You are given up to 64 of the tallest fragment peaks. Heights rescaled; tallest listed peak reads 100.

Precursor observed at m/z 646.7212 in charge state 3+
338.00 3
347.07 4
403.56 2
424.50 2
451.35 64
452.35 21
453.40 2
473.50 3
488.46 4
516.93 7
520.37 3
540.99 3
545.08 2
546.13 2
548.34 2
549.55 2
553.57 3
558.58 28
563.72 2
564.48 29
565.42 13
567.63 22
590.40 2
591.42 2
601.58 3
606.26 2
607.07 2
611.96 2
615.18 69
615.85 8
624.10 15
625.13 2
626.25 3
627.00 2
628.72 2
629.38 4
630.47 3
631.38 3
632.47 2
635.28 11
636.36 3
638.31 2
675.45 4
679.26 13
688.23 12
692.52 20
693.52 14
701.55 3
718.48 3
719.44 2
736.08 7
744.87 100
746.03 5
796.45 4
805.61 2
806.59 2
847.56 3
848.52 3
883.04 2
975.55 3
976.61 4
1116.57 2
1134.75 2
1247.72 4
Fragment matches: {"y1": 451.35, "y2": 564.48, "y3": 692.52, "y4": 805.61, "b3": 590.40, "b4": 718.48, "b5": 847.56, "b6": 975.55, "b6++": 488.46, "b7++": 516.93, "b8++": 567.63, "b9++": 624.10, "b10++": 688.23, "b11++": 744.87, "b4-NH3": 701.55, "b8-H2O++": 558.58, "b9-H2O++": 615.18, "b10-H2O++": 679.26, "y1 isotope": 452.35, "y2 isotope": 565.42}
Assignment: [TMTpro]-ATIQEQGTLQIK[TMTpro]
Estimated confidence: 99%
Monoisotopic mass: 1937.1443 Da
Mass error: -1.3 ppm
Matched intensity: 75%
Bond coverage: 9 of 11
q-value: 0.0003
Protein's organism: Homo sapiens
Measured neutral mass: 1937.142 Da
Order not fixed by the main ion series: A1-I3

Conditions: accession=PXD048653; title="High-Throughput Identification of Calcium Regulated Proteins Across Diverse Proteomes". Organism: Homo sapiens. The sample: strain: HEK293T; material: cell lysate, soluble fraction after heating; treatment: thermal gradient 42-62 °C (PISA); fraction: 3. Proteolysis: trypsin. Acquisition: CID on Orbitrap Eclipse. Fragment m/z values are accurate only to about 0.5.